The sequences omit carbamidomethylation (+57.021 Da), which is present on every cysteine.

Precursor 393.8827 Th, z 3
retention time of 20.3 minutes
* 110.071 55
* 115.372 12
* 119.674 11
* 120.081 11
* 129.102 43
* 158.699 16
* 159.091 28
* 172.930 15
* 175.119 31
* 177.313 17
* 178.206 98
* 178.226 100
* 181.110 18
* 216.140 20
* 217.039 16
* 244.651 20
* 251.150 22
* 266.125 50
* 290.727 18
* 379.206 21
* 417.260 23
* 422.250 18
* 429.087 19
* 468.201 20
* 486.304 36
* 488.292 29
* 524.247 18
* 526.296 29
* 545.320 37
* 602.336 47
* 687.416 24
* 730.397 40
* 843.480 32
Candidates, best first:
1. AGAHLQGGAK[GG]R | 99%
Elemental formula: C48H82N20O15
Calculated mass: 1178.6269 Da
Precursor error: -0.5 ppm
Explained intensity: 41%
Taxon: Homo sapiens
Observed mass: 1178.626 Da
Fragment annotation: 110.071 -> imm(H); 175.119 -> y(1); 244.651 -> y(3)++; 266.125 -> int GAH; 417.260 -> y(2); 422.250 -> y(7)++; 488.292 -> y(3); 526.296 -> y(9)++; 545.320 -> y(4); 602.336 -> y(5); 730.397 -> y(6); 843.480 -> y(7)

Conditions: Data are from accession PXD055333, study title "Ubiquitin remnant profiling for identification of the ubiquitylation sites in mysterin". The sample was prepared from Homo sapiens. Conditions of this sample: strain: HEK293T; material: cells; genotype: mysterin RING finger mutant (H4014N) overexpression; extract: K-ε-GG ubiquitin remnant peptide enrichment. Proteolysis: trypsin. Peptides were fragmented with HCD and the spectra were recorded on Orbitrap Fusion Lumos.